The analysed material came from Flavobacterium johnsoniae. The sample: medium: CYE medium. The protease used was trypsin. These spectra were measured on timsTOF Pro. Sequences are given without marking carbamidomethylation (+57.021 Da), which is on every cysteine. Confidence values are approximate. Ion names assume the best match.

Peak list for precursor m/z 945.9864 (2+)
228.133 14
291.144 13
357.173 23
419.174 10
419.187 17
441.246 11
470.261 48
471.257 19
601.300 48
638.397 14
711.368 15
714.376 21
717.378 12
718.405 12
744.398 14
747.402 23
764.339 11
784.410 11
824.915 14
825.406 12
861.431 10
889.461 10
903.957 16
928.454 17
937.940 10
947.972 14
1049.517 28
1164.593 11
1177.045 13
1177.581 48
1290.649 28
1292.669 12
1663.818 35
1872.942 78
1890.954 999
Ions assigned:
y3	419.187
y6	747.402
y7	861.431
y9	1049.517
y10	1177.581
y11	1290.649
y12^2+	711.368
y14	1663.818
b2	228.133
b3	357.173
b4	470.261
b5	601.300
b6	714.376
b7-NH3	825.406
precursor	1890.954
Proposed peptides:
1) NIELMLQSTNSLKEDR [0.99]
Modifications: none
Formula: C78H135N23O29S
Error: +3.5 ppm
Explained intensity: 81%
Backbone bonds with an ion: 9 of 15
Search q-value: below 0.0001
Protein match: Hypothetical lipoprotein (Fjoh_1436, A5FJZ6)
Taxon: Flavobacterium johnsoniae